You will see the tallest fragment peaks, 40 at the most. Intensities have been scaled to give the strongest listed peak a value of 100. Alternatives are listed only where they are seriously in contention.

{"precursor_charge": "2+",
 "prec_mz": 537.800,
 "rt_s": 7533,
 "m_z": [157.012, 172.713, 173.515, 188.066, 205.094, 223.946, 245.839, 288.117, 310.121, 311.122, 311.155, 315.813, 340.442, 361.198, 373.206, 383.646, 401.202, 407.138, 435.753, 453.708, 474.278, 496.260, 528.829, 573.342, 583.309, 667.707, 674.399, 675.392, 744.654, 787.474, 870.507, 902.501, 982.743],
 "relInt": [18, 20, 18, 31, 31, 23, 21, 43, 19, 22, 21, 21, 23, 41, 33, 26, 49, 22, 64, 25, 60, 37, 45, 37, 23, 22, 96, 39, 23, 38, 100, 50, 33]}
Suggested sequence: TADITVLRW
Assignment confidence: firm, 99%
Competing matches: nothing close
Elemental formula: C49H79N13O14
Calculated mass: 1073.5869 Da
Backbone bonds with an ion: 7 of 8
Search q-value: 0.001
Neutral mass: 1073.585 Da
Peaks accounted for:
- y(1), 205.094
- y(2), 361.198
- y(3), 474.278
- y(4), 573.342
- y(5), 674.399
- y(6), 787.474
- y(7), 902.501
- b(3), 288.117
- b(4), 401.202
- b(8), 870.507
- b(8)^2, 435.753
- b(6)-H2O, 583.309
- a(4), 373.206

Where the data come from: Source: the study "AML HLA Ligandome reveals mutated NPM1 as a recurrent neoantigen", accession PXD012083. Species: Homo sapiens. The study profiles HLA class I and class II (HLA-DR) ligandomes of primary acute myeloid leukemia tumor samples and two AML cell lines to look for endogenous neoantigens from recurrent shared mutations such as NPM1. Thirteen patient PBMC samples were each measured three times with complementary acquisition methods on an Orbitrap Elite, and the cell lines were measured on a Fusion Lumos. Sample conditions: material: peripheral blood mononuclear cells; clinical group: acute myeloid leukemia; extract: HLA-bound peptides (immunoprecipitation). The peptides were analyzed without enzymatic digestion. Fragmented using CID.